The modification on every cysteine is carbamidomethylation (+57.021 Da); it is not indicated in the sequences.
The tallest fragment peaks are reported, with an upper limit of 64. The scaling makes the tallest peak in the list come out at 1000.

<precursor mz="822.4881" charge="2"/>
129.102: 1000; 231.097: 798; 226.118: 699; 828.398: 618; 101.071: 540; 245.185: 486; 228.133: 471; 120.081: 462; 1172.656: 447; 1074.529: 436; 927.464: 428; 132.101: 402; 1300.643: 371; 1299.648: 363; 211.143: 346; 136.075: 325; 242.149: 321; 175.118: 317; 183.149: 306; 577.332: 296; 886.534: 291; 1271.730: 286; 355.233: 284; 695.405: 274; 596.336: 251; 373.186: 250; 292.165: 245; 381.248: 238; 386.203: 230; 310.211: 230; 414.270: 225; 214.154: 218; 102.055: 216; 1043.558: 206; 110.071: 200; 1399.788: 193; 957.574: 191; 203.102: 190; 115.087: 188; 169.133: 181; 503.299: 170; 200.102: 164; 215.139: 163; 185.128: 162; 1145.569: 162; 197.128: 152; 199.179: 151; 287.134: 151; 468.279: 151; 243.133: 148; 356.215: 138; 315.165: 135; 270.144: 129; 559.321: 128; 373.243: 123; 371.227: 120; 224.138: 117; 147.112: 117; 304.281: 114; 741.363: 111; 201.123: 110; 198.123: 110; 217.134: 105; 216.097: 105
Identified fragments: 101.07 -> Imm-Q; 132.10 -> y1; 136.08 -> Imm-Y; 216.10 -> int(ASG); 228.13 -> int(GAV); 245.19 -> y2; 287.13 -> int(ASGA); 292.17 -> b2; 310.21 -> int(PLV); 315.17 -> int(VASG); 355.23 -> y3-H2O; 356.22 -> y3-NH3; 371.23 -> int(LVAS); 373.24 -> y3; 381.25 -> int(APLV); 414.27 -> int(KTIA); 468.28 -> int(PLVAS); 559.32 -> b5-H2O; 577.33 -> b5; 886.53 -> b8; 957.57 -> b9; 1172.66 -> b12; 1271.73 -> b13; 1399.79 -> b14
Assignment: YKTIAPLVASGAVQLI
Match confidence: 0.99
Theoretical neutral mass: 1642.9658 Da
Backbone bonds with an ion: 8 of 15
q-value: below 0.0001
Source protein: DNA replication complex GINS protein SLD5 (GINS4, Q9BRT9)
Location: 208-223
Species: Homo sapiens

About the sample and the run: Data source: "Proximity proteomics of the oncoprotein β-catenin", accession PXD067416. The sample analysed here came from Homo sapiens. The sample: strain: HEK293T; material: cells, streptavidin pull-down of biotinylated proteins; treatment: biotin; dose: 500 µM biotin; time: 3 h biotin labelling; medium: DMEM with 10% fetal bovine serum. Peptides were generated by digestion with trypsin. Instrument: LTQ Orbitrap Velos (fragmentation by HCD).